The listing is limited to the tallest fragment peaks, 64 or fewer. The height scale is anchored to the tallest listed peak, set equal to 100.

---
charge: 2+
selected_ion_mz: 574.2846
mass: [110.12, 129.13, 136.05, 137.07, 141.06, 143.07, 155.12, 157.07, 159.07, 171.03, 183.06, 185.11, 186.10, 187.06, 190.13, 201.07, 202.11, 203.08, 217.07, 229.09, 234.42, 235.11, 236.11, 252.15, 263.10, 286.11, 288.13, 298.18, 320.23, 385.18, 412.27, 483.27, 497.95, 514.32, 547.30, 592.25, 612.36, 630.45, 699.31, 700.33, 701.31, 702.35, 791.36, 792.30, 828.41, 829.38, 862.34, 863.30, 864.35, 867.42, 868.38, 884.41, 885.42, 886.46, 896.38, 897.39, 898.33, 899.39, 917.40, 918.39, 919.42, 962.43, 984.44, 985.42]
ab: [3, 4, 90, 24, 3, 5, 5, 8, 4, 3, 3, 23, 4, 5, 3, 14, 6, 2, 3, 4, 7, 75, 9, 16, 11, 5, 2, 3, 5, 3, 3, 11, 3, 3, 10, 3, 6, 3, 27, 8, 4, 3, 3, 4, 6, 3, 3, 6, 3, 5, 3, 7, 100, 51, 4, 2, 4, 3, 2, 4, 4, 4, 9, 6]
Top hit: YVGESEANIR[Label:13C(6)15N(4)] (confidence 0.99)
Theoretical neutral mass: 1146.5545 Da | Precursor mass error: +0.2 ppm | Intensity explained: 53% | Source protein: Vesicle-fusing ATPase (NSF, P46459) | Position in protein: 294-303 | Taxon: Homo sapiens | Observed mass: 1146.555 Da
Marked peaks: 185.11 [y1], 235.11 [a2], 263.10 [b2], 298.18 [y2], 320.23 [b3], 412.27 [y3], 483.27 [y4], 612.36 [y5], 699.31 [y6], 700.33 [y6 isotope], 828.41 [y7], 829.38 [y7 isotope], 867.42 [y8-18], 885.42 [y8], 886.46 [y8 isotope], 984.44 [y9], 985.42 [y9 isotope]

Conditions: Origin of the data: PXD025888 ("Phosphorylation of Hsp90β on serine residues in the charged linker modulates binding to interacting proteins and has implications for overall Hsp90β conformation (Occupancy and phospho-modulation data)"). Species sampled: Homo sapiens. The instrument used was Orbitrap Fusion. Fragment tolerance: 0.5 m/z.